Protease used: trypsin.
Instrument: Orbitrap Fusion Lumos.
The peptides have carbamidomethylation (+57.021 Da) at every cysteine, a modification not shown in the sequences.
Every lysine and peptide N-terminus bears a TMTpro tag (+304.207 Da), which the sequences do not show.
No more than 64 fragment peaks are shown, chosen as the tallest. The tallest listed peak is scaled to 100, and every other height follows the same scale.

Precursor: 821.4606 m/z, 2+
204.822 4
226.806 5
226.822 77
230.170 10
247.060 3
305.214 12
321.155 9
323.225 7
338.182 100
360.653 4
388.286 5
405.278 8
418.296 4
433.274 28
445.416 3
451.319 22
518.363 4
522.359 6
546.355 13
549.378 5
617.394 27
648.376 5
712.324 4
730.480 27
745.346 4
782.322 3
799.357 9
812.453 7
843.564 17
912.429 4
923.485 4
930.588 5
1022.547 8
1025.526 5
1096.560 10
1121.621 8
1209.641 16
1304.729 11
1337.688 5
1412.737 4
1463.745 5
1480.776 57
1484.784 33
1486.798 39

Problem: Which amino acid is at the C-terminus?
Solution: R = arginine.

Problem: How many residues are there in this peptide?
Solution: A total of 12 residues.

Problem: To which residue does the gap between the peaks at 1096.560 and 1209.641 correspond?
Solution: Subtraction gives 113.081, which matches the residue mass of leucine or isoleucine (L/I) (113.084).

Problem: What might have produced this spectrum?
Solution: QLALISGTTDYR [almost certain, 99%]

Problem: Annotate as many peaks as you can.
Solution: 305.214 (whole tag), 321.155 (y2-NH3), 338.182 (y2), 405.278 (a1), 433.274 (b1), 518.363 (a2), 546.355 (b2), 617.394 (b3), 712.324 (y6), 730.480 (b4), 782.322 (y7-NH3), 799.357 (y7), 812.453 (parent-H2O²⁺), 843.564 (b5), 912.429 (y8), 930.588 (b6), 1025.526 (y9), 1096.560 (y10), 1209.641 (y11), 1304.729 (b10)

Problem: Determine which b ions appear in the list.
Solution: b1, b2, b3, b4, b5, b6 and b10.

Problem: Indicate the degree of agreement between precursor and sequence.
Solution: By calculation the m/z is 821.4602, which means an error of +0.5 ppm.

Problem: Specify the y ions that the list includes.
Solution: y2, y6, y7, y8, y9, y10 and y11.